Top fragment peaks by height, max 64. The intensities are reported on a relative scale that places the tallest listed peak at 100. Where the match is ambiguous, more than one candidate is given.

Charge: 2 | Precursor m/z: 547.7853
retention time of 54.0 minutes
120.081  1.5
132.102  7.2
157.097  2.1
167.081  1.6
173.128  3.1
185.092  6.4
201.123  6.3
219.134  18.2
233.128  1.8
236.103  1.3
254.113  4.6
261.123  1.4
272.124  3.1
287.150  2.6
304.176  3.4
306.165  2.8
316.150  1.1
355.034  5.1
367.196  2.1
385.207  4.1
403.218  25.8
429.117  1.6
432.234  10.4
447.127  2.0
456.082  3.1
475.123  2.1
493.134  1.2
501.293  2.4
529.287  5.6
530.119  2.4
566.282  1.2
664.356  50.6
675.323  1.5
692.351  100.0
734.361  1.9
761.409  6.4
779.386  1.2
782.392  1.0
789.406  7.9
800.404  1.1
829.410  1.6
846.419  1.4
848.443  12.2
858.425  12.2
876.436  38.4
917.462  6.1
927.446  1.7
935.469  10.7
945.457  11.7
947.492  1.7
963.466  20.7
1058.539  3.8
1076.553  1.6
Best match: FRQPYPSSL (99%)
Theoretical neutral mass: 1093.5556 Da
Precursor mass error: +0.4 ppm
Share of listed intensity explained: 89%
Source protein: Lymphoid enhancer-binding factor 1 (LEF1, Q9UJU2)
Protein positions: 225-233
Precursor neutral mass: 1093.556 Da
Order taken from the database: none
Fragment assignments: 120.081 -> F immonium | 132.102 -> y1 | 157.097 -> internal PS-CO | 167.081 -> internal PS-H2O | 185.092 -> internal PS | 201.123 -> y2-H2O | 219.134 -> y2 | 233.128 -> internal PY-CO | 254.113 -> internal PSS-H2O | 261.123 -> internal PY | 272.124 -> internal PSS | 287.150 -> b2-NH3 | 304.176 -> b2 | 306.165 -> y3 | 385.207 -> y4-H2O | 403.218 -> y4 | 432.234 -> b3 | 501.293 -> a4 | 529.287 -> b4 | 566.282 -> y5 | 664.356 -> a5 | 675.323 -> b5-NH3 | 692.351 -> b5 | 761.409 -> a6 | 789.406 -> b6 | 848.443 -> a7 | 858.425 -> b7-H2O | 876.436 -> b7 | 935.469 -> a8 | 945.457 -> b8-H2O | 947.492 -> y8 | 963.466 -> b8

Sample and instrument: Organism: Homo sapiens. The experiment did not involve protease digestion of the sample. The spectra were recorded on Orbitrap Fusion Lumos.